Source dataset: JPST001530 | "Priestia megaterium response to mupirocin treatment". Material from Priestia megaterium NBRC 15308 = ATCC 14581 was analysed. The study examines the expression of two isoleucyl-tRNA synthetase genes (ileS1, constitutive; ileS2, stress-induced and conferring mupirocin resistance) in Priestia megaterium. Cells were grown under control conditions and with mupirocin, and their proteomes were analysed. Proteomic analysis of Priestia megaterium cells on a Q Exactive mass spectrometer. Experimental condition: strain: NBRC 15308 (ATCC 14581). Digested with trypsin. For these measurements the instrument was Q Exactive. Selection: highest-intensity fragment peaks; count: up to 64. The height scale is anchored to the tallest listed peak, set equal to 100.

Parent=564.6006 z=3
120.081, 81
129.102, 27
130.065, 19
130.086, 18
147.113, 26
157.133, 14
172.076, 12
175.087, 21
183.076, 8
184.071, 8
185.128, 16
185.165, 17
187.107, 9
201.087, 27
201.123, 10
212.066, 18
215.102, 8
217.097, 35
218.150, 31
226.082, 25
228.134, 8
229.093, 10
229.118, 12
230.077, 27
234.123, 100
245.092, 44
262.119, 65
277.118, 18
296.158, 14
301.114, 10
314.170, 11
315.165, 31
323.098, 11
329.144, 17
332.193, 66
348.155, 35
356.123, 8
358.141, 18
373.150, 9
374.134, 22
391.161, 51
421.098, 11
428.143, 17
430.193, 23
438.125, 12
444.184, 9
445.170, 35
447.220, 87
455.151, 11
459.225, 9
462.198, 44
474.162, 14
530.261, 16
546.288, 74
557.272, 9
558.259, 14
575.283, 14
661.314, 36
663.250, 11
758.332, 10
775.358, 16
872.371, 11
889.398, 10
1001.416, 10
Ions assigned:
y1: 147.113
y2: 218.150
y3: 332.193
y4: 447.220
y5: 546.288
y6: 661.314
y7: 775.358
y8: 889.398
b2: 262.119
b3: 391.161
b4: 462.198
b5: 575.283
y1-H2O: 129.102
y1-NH3: 130.086
y2-NH3: 201.123
y3-NH3: 315.165
y4-NH3: 430.193
y7-NH3: 758.332
y8-NH3: 872.371
y9-NH3: 1001.416
b2-NH3: 245.092
b3-H2O: 373.150
b3-NH3: 374.134
b4-H2O: 444.184
b4-NH3: 445.170
b5-H2O: 557.272
b5-NH3: 558.259
a2: 234.123
int(AL-CO): 157.133
int(EA-H2O): 183.076
int(AL): 185.128
int(DV-CO): 187.107
int(EA): 201.087
int(DV): 215.102
int(NN): 229.093
int(VE): 229.118
int(ND): 230.077
int(FE): 277.118
int(EAL-H2O): 296.158
int(DNA): 301.114
int(EAL): 314.170
int(NDV): 329.144
int(FEA): 348.155
imm. F: 120.081
Matches:
1. NFEALVENNDVDNAK	almost certain, 99%
PTMs: none; Elemental formula: C71H110N20O28; Bond coverage: 12 of 14; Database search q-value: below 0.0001; Protein: Small ribosomal subunit protein bS20 (rpsT, A0A0B6AMC6); Position in protein: 34-48; Taxon: Priestia megaterium; Order taken from the database: N1-F2, V6-E7